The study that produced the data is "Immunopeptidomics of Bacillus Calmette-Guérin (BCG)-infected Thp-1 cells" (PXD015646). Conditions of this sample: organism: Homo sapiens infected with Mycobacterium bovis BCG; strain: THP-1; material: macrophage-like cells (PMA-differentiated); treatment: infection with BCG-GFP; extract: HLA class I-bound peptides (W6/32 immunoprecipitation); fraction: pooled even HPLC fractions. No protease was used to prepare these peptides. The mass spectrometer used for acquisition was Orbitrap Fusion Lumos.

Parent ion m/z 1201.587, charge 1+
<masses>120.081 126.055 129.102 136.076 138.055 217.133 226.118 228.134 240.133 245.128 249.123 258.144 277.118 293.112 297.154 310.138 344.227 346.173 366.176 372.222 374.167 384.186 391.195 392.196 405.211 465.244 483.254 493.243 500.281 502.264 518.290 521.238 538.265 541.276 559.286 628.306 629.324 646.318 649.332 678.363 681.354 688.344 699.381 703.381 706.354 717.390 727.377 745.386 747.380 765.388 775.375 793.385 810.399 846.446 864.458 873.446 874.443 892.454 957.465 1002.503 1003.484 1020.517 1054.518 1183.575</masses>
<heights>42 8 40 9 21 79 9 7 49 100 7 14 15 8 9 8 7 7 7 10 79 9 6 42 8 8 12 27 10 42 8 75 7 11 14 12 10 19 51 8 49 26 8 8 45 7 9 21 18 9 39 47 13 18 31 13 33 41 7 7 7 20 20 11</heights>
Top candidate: FPFEKGSVQY [secure]
Mods: none
Elemental formula: C58H80N12O16
Protein: Protein DEK (DEK, P35659)
Location: 133-142
Marked peaks: 120.081 is immonium F, 136.076 is immonium Y, 217.133 is a2, 228.134 is int VQ, 240.133 is int EK-18, 245.128 is b2, 249.123 is int FE-28, 258.144 is int EK, 277.118 is int FE, 310.138 is y2, 372.222 is int KGSV, 374.167 is int PFE, 391.195 is y3-18, 392.196 is b3, 405.211 is int FEK, 493.243 is a4, 502.264 is int PFEK, 521.238 is b4, 559.286 is int PFEKG, 646.318 is int PFEKGS, 649.332 is b5, 678.363 is a6, 681.354 is y6, 688.344 is b6-18, 706.354 is b6, 765.388 is a7, 775.375 is b7-18, 793.385 is b7, 810.399 is y7, 864.458 is a8, 874.443 is b8-18, 892.454 is b8, 957.465 is y8, 1002.503 is b9-18, 1003.484 is b9-17, 1020.517 is b9, 1054.518 is y9, 1183.575 is parent-18